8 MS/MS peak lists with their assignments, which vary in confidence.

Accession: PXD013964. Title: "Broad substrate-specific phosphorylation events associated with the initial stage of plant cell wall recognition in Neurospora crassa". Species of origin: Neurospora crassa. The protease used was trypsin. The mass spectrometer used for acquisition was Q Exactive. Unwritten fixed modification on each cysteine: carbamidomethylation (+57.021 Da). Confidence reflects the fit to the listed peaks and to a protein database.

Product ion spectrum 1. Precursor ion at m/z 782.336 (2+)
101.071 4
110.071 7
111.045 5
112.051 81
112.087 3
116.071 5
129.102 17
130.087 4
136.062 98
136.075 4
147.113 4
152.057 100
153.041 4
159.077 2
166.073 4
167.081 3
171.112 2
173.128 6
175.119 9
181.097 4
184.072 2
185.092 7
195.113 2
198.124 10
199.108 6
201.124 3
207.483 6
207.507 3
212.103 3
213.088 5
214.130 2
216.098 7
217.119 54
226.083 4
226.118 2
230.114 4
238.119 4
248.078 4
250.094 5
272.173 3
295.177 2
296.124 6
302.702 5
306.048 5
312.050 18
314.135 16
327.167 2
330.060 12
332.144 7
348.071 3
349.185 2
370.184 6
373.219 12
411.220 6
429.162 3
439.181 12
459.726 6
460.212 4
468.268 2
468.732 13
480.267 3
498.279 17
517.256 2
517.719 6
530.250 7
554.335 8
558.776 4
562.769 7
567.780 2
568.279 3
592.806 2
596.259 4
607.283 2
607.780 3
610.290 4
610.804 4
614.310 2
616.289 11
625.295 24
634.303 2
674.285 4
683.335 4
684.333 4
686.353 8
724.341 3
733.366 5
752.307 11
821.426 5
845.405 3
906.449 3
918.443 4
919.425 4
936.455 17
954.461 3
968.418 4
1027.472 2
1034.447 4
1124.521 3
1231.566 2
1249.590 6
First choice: RGSS[Phospho]KPPEDPTDPT
Posterior probability: 60%
Lower-ranked matches: RGS[Phospho]SKPPEDPTDPT - 35%
Same sequence; the site is what is uncertain.
Matched peaks (best match): 217.119 -> y2+; 625.295 -> b12-H3PO4++; 936.455 -> b9-H3PO4+; 498.279 -> b5-H3PO4+; 314.135 -> y3-H2O+; 468.732 -> b9-H3PO4++; 439.181 -> internal PPED; 530.250 -> y5+; 332.144 -> y3+; 1249.590 -> b12-H3PO4+; 517.719 -> b9++; 199.108 -> y2-H2O+; 370.184 -> b4-H3PO4+; 411.220 -> b8-H3PO4++; 821.426 -> b8-H3PO4+; 674.285 -> b12++; 1034.447 -> b9+; 968.418 -> y9+; 596.259 -> b5+; 460.212 -> b8++; 429.162 -> internal DPTD; 112.087 -> imm. R-NH3; 214.130 -> b2+; 517.256 -> b10-H3PO4++; 567.780 -> b11-H3PO4++

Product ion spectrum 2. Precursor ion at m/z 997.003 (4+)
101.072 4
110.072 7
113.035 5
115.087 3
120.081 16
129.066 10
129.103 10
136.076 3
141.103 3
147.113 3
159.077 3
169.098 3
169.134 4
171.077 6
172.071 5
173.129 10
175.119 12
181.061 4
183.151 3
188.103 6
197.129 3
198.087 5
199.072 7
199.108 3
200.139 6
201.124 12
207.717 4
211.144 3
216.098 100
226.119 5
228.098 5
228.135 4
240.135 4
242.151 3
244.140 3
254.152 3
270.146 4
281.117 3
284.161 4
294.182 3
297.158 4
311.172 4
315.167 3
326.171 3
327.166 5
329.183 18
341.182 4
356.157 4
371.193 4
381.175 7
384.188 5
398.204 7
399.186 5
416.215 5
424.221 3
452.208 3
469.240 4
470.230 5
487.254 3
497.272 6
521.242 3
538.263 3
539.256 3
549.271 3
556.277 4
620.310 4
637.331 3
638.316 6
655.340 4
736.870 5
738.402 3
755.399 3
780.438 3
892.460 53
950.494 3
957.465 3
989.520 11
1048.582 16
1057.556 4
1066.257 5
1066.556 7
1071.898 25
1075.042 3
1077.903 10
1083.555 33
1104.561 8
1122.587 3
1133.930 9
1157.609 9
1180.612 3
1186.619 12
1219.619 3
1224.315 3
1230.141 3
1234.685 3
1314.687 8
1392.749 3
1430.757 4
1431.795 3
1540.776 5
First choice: TNLSASVPTLASERPLT[Phospho]PGLDSRPEPVEPQFVNTQR via the M+1 peak
Posterior probability: 70%
Lower-ranked matches: TNLSASVPTLAS[Phospho]ERPLTPGLDSRPEPVEPQFVNTQR via the M+1 peak - 5%; TNLSAS[Phospho]VPTLASERPLTPGLDSRPEPVEPQFVNTQR via the M+1 peak - 5%; anything else - 20%
Same sequence; the site is what is uncertain.
Matched peaks (best match): 216.098 -> b2+; 892.460 -> y7+; 1083.555 -> y19++; 329.183 -> b3+; 120.081 -> imm. F; 175.119 -> y1+; 201.124 -> internal LS; 989.520 -> y8+; 173.129 -> internal LS-CO; 1104.561 -> y29+++; 1314.687 -> y11+; 199.072 -> b2-NH3+; 398.204 -> b4-H2O+; 200.139 -> internal NL-CO; 188.103 -> a2+; 198.087 -> b2-H2O+; 226.119 -> internal PQ; 416.215 -> b4+; 1540.776 -> y13+; 470.230 -> b5-NH3+; 399.186 -> b4-NH3+; 469.240 -> b5-H2O+; 228.135 -> internal NL; 655.340 -> b7-H2O+; 311.172 -> b3-H2O+; 284.161 -> internal SVP; 556.277 -> b6-H2O+; 169.134 -> internal VP-CO; 101.072 -> imm. Q; 297.158 -> internal NLS-H2O; 197.129 -> internal VP; 183.151 -> internal PL-CO; 199.108 -> internal PT; 159.077 -> internal SA; 211.144 -> internal PL; 1075.042 -> y19-NH3++; 326.171 -> internal EPV; 487.254 -> b5+; 1230.141 -> y22-H3PO4++; 244.140 -> internal SR; 315.167 -> internal NLS

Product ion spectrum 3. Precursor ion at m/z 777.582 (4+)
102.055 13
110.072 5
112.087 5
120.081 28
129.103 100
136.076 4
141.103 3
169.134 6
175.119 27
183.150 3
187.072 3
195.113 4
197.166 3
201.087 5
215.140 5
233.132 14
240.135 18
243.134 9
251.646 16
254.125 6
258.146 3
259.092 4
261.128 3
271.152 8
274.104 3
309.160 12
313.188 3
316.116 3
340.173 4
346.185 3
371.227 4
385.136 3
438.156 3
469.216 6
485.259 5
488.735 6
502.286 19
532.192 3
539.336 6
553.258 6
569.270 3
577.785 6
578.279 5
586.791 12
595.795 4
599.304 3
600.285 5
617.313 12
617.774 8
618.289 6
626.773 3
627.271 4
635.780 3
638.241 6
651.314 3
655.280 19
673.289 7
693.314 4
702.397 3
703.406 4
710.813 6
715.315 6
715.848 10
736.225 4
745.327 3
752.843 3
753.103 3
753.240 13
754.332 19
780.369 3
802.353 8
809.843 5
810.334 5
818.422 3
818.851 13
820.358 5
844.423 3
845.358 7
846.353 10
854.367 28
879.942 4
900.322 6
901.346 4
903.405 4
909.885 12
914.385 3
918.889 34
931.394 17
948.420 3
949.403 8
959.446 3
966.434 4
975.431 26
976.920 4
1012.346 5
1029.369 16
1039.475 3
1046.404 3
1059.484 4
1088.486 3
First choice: unidentified

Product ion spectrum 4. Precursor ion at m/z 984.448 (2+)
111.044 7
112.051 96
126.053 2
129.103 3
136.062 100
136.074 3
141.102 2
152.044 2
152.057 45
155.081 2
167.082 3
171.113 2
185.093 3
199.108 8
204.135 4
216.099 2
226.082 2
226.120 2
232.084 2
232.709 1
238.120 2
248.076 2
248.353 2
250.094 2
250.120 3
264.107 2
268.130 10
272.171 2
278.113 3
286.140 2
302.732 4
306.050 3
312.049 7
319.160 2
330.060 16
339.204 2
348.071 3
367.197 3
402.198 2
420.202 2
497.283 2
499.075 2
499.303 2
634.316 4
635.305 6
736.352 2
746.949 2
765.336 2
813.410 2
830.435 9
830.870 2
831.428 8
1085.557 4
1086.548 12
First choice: TPSVGNS[Phospho]SAPSAPVSQTN[Deamidated]GK via the M+1 peak
Posterior probability: 80%
Lower-ranked matches: anything else - 20%
Matched peaks: 1086.548 -> y11+; 268.130 -> b3-H2O+; 831.428 -> y8+; 199.108 -> b2+; 635.305 -> y6+; 204.135 -> y2+; 367.197 -> b4-H2O+; 129.103 -> y1-H2O+; 171.113 -> a2+; 402.198 -> y4-H2O+; 319.160 -> y3+; 813.410 -> y8-H2O+; 420.202 -> y4+; 286.140 -> b3+

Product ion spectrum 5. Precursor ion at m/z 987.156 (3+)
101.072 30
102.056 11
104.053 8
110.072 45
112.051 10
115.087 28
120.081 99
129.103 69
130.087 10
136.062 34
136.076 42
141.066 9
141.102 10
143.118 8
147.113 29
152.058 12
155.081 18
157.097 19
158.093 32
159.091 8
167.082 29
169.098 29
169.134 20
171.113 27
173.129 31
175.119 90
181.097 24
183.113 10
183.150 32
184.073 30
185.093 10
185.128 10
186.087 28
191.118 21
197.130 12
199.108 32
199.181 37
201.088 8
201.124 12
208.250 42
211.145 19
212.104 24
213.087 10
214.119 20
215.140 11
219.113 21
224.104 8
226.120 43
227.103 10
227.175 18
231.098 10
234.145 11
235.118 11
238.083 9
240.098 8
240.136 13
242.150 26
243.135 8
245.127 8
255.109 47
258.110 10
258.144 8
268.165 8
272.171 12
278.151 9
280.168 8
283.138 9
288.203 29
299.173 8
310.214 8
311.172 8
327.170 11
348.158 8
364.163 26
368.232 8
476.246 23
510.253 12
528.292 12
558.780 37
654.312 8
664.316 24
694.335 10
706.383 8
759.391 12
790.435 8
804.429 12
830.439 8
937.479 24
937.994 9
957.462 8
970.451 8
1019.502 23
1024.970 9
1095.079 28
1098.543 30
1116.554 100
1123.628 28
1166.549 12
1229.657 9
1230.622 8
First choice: NASGS[Phospho]LSELVTPHEILLPPDTSGVQSTK via the M+2 peak
Posterior probability: 25%
Lower-ranked matches: NASGSLSELVT[Phospho]PHEILLPPDTSGVQSTK via the M+2 peak - 25%; NASGSLS[Phospho]ELVTPHEILLPPDTSGVQSTK via the M+2 peak - 15%; NAS[Phospho]GSLSELVTPHEILLPPDTSGVQSTK via the M+2 peak - 15%; anything else - 20%
Same sequence; the site is what is uncertain.
Matched peaks (best match): 1116.554 -> y11+; 129.103 -> y1-H2O+; 255.109 -> b3-H2O+; 110.072 -> imm. H; 558.780 -> y11++; 158.093 -> a2+; 1098.543 -> y11-H2O+; 101.072 -> imm. Q; 147.113 -> y1+; 186.087 -> b2+; 364.163 -> internal PHE; 1019.502 -> y10+; 510.253 -> y10++; 759.391 -> b15-H3PO4++; 102.056 -> imm. E; 130.087 -> y1-NH3+; 245.127 -> a3+; 706.383 -> y7+

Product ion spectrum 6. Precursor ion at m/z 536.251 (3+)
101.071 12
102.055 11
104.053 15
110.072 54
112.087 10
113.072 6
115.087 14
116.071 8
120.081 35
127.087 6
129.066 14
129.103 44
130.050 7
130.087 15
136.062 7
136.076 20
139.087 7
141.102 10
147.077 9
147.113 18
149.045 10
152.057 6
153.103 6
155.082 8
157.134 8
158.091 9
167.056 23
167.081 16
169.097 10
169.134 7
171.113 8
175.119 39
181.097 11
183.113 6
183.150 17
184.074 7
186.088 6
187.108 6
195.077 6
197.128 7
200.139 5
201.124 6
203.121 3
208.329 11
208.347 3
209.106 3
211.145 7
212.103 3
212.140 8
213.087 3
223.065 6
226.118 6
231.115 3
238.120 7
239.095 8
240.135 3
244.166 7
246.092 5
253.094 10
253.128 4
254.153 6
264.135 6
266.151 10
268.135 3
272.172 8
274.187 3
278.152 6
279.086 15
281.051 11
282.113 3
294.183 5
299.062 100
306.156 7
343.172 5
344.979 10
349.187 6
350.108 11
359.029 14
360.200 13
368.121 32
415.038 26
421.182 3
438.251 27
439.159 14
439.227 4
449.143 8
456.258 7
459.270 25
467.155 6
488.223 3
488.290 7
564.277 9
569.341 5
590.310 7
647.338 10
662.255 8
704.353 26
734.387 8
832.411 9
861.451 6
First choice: TNT[Phospho]PPALGAGGMVNAR
Posterior probability: 85%
Lower-ranked matches: T[Phospho]NTPPALGAGGMVNAR - 15%
Same sequence; the site is what is uncertain.
Monoisotopic mass: 1605.7334 Da; Bond coverage: 8 of 15
Matched peaks (best match): 175.119 -> y1+; 704.353 -> y7+; 459.270 -> y4+; 104.053 -> imm. M; 360.200 -> y3+; 112.087 -> imm. R-NH3; 647.338 -> y6+; 564.277 -> b6-H3PO4+; 832.411 -> y9+; 158.091 -> y1-NH3+; 662.255 -> b6+; 734.387 -> b8-H3PO4+; 590.310 -> y5+; 343.172 -> y3-NH3+

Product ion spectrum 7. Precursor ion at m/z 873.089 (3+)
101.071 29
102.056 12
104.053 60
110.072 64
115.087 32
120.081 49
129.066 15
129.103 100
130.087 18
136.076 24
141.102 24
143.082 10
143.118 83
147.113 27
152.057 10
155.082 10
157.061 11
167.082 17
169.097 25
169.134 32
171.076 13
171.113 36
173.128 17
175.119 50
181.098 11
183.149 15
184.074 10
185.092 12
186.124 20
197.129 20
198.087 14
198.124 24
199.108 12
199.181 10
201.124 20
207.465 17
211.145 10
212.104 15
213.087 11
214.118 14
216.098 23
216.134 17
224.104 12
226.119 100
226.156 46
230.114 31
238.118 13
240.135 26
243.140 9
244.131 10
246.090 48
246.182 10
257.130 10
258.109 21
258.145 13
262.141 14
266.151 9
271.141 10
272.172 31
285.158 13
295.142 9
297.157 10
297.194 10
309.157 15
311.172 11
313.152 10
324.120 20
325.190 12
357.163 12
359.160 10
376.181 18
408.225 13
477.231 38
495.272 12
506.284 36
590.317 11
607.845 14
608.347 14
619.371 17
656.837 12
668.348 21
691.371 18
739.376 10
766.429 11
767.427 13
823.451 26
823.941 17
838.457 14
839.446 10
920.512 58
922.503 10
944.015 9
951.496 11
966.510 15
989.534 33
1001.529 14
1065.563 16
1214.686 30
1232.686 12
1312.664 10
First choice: SSTPQMGGISGTSIPKS[Phospho]PGFLPHPR via the M+1 peak
Posterior probability: 90%
Monoisotopic mass: 2615.2567 Da; Bond coverage: 8 of 24
Matched peaks: 110.072 -> imm. H; 104.053 -> imm. M; 920.512 -> y8+; 175.119 -> y1+; 120.081 -> imm. F; 246.090 -> internal MGG; 506.284 -> y4+; 989.534 -> y9-H3PO4+; 272.172 -> y2+; 1214.686 -> y11-H3PO4+; 101.071 -> imm. Q; 823.451 -> y7+; 240.135 -> internal GIS-H2O; 258.109 -> b3-H2O+; 619.371 -> y5+; 608.347 -> y11-H3PO4++ isotope; 607.845 -> y11-H3PO4++; 258.145 -> internal GIS; 767.427 -> y6+ isotope; 495.272 -> y9-H3PO4++; 656.837 -> y11++; 157.061 -> b2-H2O+; 766.429 -> y6+; 1312.664 -> y11+; 944.015 -> y19-H3PO4++

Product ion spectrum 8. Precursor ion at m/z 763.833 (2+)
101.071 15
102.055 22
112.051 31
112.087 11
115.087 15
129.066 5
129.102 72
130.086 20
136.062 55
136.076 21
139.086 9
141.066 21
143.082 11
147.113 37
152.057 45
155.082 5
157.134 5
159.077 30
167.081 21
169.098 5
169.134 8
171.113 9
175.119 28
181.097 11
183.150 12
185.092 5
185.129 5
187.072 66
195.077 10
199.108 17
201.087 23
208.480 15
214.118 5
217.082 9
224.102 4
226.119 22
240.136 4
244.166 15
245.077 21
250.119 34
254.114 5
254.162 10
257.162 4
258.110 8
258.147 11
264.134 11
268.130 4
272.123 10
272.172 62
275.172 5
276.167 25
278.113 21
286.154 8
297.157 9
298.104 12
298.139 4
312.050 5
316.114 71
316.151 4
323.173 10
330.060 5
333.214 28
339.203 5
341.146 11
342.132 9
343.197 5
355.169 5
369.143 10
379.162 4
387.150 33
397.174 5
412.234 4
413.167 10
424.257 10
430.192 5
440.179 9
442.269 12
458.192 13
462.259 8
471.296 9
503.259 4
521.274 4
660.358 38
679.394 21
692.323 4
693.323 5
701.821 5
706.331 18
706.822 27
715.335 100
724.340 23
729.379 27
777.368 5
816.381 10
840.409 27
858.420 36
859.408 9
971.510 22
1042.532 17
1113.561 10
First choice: ADEAALES[Phospho]PTESVK
Posterior probability: 99%
Monoisotopic mass: 1525.6549 Da; Bond coverage: 8 of 13
Matched peaks: 129.102 -> y1-H2O+; 316.114 -> b3+; 187.072 -> b2+; 660.358 -> y6+; 147.113 -> y1+; 858.420 -> y8-H3PO4+; 387.150 -> b4+; 159.077 -> a2+; 333.214 -> y3+; 729.379 -> y7-H3PO4+; 971.510 -> y9-H3PO4+; 102.055 -> imm. E; 130.086 -> y1-NH3+; 458.192 -> b5+; 298.104 -> b3-H2O+; 272.123 -> internal EAA; 369.143 -> b4-H2O+; 440.179 -> b5-H2O+; 462.259 -> y4+; 254.114 -> internal EAA-H2O; 430.192 -> a5+; 316.151 -> internal ESV; 298.139 -> internal ESV-H2O